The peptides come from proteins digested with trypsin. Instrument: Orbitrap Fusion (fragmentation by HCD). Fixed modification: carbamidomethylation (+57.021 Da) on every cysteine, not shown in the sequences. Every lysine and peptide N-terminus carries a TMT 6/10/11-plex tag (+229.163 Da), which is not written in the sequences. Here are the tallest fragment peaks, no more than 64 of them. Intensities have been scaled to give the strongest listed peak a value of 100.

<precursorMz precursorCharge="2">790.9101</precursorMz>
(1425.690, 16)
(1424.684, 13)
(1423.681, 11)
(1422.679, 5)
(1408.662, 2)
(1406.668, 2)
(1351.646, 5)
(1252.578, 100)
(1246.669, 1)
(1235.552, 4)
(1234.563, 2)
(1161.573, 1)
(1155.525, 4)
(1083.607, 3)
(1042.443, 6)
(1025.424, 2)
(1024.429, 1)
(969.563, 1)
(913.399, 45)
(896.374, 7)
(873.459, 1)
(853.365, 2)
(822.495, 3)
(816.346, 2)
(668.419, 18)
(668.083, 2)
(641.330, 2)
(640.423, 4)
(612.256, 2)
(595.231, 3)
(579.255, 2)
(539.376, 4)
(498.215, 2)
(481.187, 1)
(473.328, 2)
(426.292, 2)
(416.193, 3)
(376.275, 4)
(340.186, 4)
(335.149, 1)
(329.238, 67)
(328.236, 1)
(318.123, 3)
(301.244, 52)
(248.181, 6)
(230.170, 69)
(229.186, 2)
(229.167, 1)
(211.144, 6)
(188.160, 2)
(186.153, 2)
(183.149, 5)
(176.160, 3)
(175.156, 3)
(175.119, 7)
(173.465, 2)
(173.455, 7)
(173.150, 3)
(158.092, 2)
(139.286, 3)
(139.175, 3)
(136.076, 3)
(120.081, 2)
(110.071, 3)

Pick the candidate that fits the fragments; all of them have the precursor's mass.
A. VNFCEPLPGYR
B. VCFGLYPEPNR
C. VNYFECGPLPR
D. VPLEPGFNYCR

D fits best.

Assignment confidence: 99%
What each peak is: 1252.578 y10, 230.170 cleaved tag, 329.238 b1, 301.244 a1, 913.399 y7, 668.419 b4, 175.119 y1, 896.374 y7-NH3, 1042.443 y8, 211.144 internal PL, 183.149 internal PL-CO, 1155.525 y9, 1235.552 y10-NH3, 539.376 b3, 340.186 internal PLE, 640.423 a4, 416.193 internal PGFN, 822.495 b6, 318.123 y2-NH3, 136.076 imm Y, 595.231 y4-NH3, 1083.607 b8, 612.256 y4, 120.081 imm F, 498.215 y3, 1234.563 y10-H2O, 579.255 internal PGFNY, 158.092 y1-NH3, 1025.424 y8-NH3, 816.346 y6, 426.292 b2, 641.330 internal PLEPGF, 969.563 b7, 1024.429 y8-H2O, 481.187 y3-NH3, 1246.669 b9, 335.149 y2